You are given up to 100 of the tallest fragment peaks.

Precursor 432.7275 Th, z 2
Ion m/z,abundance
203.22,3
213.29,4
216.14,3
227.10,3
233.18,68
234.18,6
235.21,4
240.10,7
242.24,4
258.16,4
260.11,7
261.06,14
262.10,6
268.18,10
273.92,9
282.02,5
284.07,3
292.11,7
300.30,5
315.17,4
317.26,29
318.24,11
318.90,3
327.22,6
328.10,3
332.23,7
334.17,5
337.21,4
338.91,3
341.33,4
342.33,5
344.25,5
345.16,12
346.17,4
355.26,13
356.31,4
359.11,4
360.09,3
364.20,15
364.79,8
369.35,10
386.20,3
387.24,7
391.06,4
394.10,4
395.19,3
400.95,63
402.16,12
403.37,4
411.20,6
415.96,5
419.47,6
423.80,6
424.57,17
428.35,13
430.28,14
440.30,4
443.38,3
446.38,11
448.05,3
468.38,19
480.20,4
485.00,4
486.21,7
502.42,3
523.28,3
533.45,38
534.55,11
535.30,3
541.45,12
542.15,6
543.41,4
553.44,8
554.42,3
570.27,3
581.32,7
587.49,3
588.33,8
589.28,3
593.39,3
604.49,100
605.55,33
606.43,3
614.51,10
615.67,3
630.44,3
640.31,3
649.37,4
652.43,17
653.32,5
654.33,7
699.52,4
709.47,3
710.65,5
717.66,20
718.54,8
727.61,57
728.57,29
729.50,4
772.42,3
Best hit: M(ox)LASEGIK (99%)
Share of listed intensity explained: 34% | Measured neutral mass: 863.440 Da | Order not shown by the fragments: G6-K8
What each peak is: 233.18 -> a2, 261.06 -> b2, 317.26 -> y3, 332.23 -> b3, 428.35 -> y4-18, 446.38 -> y4, 533.45 -> y5, 534.55 -> y5 M+1, 604.49 -> y6, 605.55 -> y6 M+1, 717.66 -> y7

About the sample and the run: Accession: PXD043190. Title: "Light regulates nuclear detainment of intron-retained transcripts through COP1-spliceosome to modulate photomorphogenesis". The material is from Arabidopsis thaliana. Sample details: genotype: DCS4 overexpression (Flag tag); treatment: immunoprecipitation bait DCS4 (Flag tag). enzyme=trypsin. The fragmentation method was HCD, and the measurements were made on Orbitrap Fusion. Low-resolution MS/MS; allow 0.5 m/z on fragment masses.